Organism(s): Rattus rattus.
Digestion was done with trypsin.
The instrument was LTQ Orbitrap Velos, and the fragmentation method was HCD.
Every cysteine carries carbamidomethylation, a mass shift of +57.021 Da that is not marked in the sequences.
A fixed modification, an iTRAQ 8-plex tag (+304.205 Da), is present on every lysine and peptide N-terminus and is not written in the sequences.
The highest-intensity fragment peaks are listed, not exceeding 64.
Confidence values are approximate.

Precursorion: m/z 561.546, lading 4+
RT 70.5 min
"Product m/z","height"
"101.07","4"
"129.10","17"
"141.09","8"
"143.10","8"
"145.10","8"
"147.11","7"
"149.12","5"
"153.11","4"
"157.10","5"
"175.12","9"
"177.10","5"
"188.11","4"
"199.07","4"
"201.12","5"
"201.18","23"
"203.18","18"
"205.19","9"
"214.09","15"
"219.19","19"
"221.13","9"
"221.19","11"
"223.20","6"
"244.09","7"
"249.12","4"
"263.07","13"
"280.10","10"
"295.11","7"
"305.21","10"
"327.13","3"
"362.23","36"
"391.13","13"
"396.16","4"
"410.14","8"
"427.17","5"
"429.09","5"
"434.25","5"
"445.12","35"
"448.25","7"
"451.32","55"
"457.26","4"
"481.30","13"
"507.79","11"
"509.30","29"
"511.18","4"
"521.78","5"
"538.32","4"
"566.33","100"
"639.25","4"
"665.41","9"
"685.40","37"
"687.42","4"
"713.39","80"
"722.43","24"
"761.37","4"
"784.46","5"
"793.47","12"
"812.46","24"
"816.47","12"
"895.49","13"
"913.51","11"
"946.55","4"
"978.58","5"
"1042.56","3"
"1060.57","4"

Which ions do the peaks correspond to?
451.32 = y1, 665.41 = y3, 722.43 = y4, 793.47 = y5, 362.23 = b1, 509.30 = b2, 713.39 = b4, 812.46 = b5, 913.51 = b6, 1060.57 = b7, 895.49 = b6-H2O, 1042.56 = b7-H2O, 481.30 = a2, 538.32 = a3, 685.40 = a4, 784.46 = a5, 129.10 = internal-GV-CO, 157.10 = internal-GV, 201.12 = internal-VT, 221.13 = internal-TF-CO, 244.09 = internal-DQ, 249.12 = internal-TF, 263.07 = internal-M[Oxidation]D, 295.11 = internal-FM[Oxidation], 391.13 = internal-M[Oxidation]DQ, 396.16 = internal-TFM[Oxidation], 410.14 = internal-FM[Oxidation]D, 511.18 = internal-TFM[Oxidation]D, 101.07 = imm(Q), 305.21 = cleaved tag

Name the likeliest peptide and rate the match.
- GFGFVTFM[Oxidation]DQAGVDK - very strong, 99%

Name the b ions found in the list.
b1, b2, b4, b5, b6 and b7.